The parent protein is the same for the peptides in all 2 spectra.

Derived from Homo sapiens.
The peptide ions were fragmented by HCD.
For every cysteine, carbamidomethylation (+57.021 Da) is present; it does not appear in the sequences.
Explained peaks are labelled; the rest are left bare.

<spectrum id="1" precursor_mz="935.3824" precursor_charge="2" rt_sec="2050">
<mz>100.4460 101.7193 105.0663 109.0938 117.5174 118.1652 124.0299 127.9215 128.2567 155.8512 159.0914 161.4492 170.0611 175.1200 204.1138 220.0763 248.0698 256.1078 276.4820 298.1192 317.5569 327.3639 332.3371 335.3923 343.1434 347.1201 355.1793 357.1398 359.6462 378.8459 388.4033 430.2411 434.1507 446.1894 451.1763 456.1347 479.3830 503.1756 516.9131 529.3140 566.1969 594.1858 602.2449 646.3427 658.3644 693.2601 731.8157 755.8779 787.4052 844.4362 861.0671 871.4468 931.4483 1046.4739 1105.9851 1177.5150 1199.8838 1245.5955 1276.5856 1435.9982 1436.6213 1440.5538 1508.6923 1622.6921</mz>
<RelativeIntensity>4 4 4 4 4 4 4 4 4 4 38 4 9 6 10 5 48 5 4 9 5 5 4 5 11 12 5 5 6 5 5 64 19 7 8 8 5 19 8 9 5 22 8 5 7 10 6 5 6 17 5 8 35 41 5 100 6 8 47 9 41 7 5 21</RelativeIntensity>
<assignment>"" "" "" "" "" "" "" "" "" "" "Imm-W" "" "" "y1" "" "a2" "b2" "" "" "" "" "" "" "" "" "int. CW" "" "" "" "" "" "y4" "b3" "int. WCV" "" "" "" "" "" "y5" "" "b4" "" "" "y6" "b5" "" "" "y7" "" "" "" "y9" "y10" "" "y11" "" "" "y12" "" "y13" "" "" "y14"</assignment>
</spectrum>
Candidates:
* SCWCVMDSGEEVPGTR [99%]

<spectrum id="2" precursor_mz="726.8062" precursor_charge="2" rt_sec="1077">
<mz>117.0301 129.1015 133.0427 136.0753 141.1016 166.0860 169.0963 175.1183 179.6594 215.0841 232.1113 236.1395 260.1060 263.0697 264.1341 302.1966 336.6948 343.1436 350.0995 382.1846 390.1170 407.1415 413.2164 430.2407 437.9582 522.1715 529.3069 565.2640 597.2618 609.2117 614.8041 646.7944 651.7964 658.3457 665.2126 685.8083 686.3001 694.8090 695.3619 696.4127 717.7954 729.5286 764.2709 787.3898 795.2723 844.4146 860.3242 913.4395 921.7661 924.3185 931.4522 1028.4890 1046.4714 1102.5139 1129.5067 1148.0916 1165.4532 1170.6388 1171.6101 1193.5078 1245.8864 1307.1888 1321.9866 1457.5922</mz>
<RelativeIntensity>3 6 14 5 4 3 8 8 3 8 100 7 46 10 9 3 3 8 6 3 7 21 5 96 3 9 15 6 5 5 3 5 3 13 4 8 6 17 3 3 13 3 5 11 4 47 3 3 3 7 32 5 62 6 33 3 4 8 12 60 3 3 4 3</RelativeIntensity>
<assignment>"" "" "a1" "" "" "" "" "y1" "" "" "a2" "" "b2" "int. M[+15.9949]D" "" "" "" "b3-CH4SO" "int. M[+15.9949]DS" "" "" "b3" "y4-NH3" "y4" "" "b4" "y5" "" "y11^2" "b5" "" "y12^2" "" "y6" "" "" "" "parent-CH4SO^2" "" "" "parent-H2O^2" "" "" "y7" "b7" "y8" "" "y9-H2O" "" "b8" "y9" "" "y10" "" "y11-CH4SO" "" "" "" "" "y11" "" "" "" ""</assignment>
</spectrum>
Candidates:
* CVM[+15.9949]DSGEEVPGTR [99%]

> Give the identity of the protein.
Thyroglobulin (TG, P01266).